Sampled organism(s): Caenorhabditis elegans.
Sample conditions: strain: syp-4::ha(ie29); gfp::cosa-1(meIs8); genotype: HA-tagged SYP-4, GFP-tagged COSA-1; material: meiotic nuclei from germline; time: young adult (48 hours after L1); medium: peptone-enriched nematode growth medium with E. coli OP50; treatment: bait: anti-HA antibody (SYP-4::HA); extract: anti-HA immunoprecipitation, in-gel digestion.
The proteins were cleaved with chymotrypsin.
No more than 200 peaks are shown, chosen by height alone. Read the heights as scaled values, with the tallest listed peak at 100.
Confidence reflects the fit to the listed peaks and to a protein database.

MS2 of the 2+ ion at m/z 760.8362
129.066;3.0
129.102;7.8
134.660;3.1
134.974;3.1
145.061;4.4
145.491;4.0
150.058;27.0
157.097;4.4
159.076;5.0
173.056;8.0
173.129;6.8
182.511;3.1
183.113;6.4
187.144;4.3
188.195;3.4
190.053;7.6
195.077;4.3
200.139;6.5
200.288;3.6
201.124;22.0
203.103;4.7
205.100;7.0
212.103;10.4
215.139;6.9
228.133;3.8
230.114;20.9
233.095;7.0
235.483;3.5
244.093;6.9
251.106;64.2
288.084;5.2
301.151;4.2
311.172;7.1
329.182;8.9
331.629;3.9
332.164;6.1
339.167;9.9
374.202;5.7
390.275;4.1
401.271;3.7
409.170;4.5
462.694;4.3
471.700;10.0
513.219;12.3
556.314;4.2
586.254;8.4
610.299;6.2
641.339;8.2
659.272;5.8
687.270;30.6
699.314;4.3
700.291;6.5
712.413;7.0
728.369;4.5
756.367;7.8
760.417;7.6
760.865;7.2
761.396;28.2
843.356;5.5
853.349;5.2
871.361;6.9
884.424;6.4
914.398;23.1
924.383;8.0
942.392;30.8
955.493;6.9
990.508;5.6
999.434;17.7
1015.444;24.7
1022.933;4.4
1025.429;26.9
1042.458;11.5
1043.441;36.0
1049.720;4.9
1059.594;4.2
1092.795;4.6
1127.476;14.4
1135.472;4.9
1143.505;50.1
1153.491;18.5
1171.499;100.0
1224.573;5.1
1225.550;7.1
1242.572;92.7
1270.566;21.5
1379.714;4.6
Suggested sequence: GDDQDRPSATQVTM
Assignment confidence: high, 99%
Chemical formula: C59H97N19O26S; Monoisotopic mass: 1519.6573 Da; Error: +0.4 ppm; Intensity explained: 72%; Cleavages seen: 10 of 13; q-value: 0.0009; Protein: EndoU domain-containing protein (endu-2, Q9GYM9); Residues: 319-332; Species: Caenorhabditis elegans; Specificity: one end was not made by the enzyme; Residues the ladder does not order: G1-D2, Q4-D5, P7-S8
Identified fragments: 145.061: a2; 150.058: y1; 159.076: internal SA; 173.056: b2; 173.129: internal VT-CO; 183.113: internal VT-H2O; 200.139: internal QV-CO; 201.124: internal VT; 212.103: internal TQ-H2O; 228.133: internal QV; 230.114: internal TQ; 233.095: y2-H2O; 244.093: internal DQ; 251.106: y2; 288.084: b3; 301.151: internal ATQ; 311.172: internal TQV-H2O; 329.182: internal TQV; 332.164: y3-H2O; 462.694: b9-H2O²⁺; 471.700: b9²⁺; 513.219: b10-H2O²⁺; 586.254: b11²⁺; 659.272: a6; 687.270: b6; 843.356: a8; 853.349: b8-H2O; 871.361: b8; 914.398: a9; 924.383: b9-H2O; 942.392: b9; 990.508: y9; 1015.444: a10; 1025.429: b10-H2O; 1043.441: b10; 1143.505: a11; 1153.491: b11-H2O; 1171.499: b11; 1242.572: a12; 1270.566: b12